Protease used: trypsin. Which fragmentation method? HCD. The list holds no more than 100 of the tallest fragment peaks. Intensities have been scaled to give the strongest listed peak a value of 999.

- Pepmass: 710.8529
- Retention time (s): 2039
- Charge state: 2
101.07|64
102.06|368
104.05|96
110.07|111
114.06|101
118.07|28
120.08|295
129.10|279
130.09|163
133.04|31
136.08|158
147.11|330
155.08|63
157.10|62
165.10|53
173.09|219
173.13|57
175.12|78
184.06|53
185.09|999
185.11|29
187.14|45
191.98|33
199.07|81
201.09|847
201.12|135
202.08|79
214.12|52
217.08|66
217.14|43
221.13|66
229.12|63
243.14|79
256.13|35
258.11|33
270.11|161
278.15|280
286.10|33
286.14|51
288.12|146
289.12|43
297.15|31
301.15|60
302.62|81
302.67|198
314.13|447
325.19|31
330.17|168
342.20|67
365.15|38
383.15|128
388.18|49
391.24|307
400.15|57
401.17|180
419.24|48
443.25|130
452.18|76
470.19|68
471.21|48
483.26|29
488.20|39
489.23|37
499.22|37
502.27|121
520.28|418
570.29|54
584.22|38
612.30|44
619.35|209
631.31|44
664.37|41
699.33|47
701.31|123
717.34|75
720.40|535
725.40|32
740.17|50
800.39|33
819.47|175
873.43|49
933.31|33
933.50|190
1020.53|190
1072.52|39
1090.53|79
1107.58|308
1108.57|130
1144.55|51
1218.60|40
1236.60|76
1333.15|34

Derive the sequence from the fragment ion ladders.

The precursor ion (m/z 710.8529, charge 2+) has a neutral mass of 1419.691 Da.

y ions in order from the C-terminus, measured from water plus a proton (19.018):
y1 147.11: +128.09 = K
y2 278.15: +131.04 = M
y3 391.24: +113.09 = L/I
y4 520.28: +129.04 = E
y5 619.35: +99.07 = V
y6 720.40: +101.05 = T
y7 819.47: +99.07 = V
y8 933.50: +114.03 = N
y9 1020.53: +87.03 = S
y10 1107.58: +87.05 = S
Mass difference, last y ion to MH+: 313.12 = an unassigned stretch

Reading the b ions from the N-terminus, with a proton (1.007) as the start:
b1 114.06: +113.05 = A with the terminal +42.01
b2 185.09: +71.03 = A
b3 314.13: +129.04 = E
b4 401.17: +87.04 = S
b5 488.20: +87.03 = S
b7 701.31: +213.11 = a gap that could be G + R, or N + V

The assignment is [Acetyl]-AAESSNVTVELMK, and calculation gives its mass as 1419.692 Da. Caveat: nothing in these steps tells L from I.

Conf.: almost certain
Matched peaks:
185.09	b2
201.09	int(AE)
720.40	y6
314.13	b3
520.28	y4
102.06	immonium E
147.11	y1
1107.58	y10
391.24	y3
278.15	y2
129.10	y1-H2O
173.09	int(AE-CO)
619.35	y5
1020.53	y9
933.50	y8
401.17	b4
819.47	y7
330.17	int(TVE)
130.09	y1-NH3
270.11	int(AES-H2O)
288.12	int(AES)
443.25	int(TVEL)
383.15	b4-H2O
701.31	b7
502.27	y4-H2O
114.06	b1
104.05	immonium M
199.07	int(ES-H2O)
202.08	int(SN)
1090.53	y10-NH3
243.14	int(EL)
1236.60	y11
470.19	b5-H2O
342.20	int(VEL)
217.08	int(ES)
229.12	int(VE)
157.10	a2
301.15	int(SNV)
214.12	int(NV)
286.14	a3
388.18	int(SSNV)
289.12	int(SSN)
1218.60	y11-H2O
488.20	b5
584.22	b6-H2O